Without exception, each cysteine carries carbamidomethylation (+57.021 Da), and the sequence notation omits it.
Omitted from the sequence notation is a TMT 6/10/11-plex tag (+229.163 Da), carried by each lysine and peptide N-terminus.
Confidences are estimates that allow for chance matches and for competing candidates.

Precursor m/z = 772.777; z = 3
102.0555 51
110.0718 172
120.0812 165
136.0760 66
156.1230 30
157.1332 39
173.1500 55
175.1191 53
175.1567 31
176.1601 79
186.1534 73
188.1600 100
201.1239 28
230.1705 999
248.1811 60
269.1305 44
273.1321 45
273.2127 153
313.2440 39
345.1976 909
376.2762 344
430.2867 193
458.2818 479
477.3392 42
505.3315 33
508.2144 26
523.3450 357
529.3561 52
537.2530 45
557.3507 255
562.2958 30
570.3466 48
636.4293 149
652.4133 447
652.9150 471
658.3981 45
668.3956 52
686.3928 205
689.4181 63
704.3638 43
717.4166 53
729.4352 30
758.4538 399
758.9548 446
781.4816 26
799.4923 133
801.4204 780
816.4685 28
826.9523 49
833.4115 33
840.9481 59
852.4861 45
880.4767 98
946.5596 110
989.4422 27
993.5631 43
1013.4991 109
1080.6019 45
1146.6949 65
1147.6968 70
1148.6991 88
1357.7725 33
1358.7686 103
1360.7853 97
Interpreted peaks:
m/z 102.0555: immonium E
m/z 120.0812: immonium F
m/z 136.0760: immonium Y
m/z 230.1705: intact tag
m/z 345.1976: b1
m/z 376.2762: y1
m/z 430.2867: a2
m/z 458.2818: b2
m/z 505.3315: y2-H2O
m/z 523.3450: y2
m/z 529.3561: a3
m/z 557.3507: b3
m/z 570.3466: int. PDK
m/z 636.4293: y3
m/z 652.4133: y6++
m/z 652.9150: y6++ 13C
m/z 658.3981: a4
m/z 668.3956: int. KFY
m/z 686.3928: b4
m/z 717.4166: int. PDKF
m/z 758.4538: y8++
m/z 758.9548: y8++ 13C
m/z 781.4816: y4-H2O
m/z 799.4923: y4
m/z 801.4204: b5
m/z 840.9481: b10++
m/z 880.4767: int. PDKFY
m/z 946.5596: y5
m/z 993.5631: int. PDKFYI
m/z 1013.4991: b7
Suggested sequence: DIVEDPDKFYIFK (99%)
Modified residues: only the fixed ones
Chemical formula: C102[13C]12H173N18[15N]3O29
Calculated monoisotopic mass: 2315.3022 Da
Intensity explained: 79%
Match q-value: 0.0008
Protein: Sarcalumenin (Srl, Q7TQ48)
Observed mass: 2315.309 Da
Order taken from the database: P6-D7

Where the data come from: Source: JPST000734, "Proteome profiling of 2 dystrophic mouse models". The specimen is from Mus musculus. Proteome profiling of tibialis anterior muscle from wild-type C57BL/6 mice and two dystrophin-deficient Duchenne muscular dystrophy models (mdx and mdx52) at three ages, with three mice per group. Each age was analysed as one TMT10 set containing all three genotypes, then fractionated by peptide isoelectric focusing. Recorded for this sample: strain: C57BL/6 background; material: tibialis anterior muscle; health: mixed: healthy and Duchenne muscular dystrophy models; time: 80 weeks of age; multiplexed genotypes: wild type, mdx, mdx52 (3 mice each); fraction: IEF fraction 54. Protein cleavage by trypsin. MS/MS on Q Exactive, fragmentation by HCD.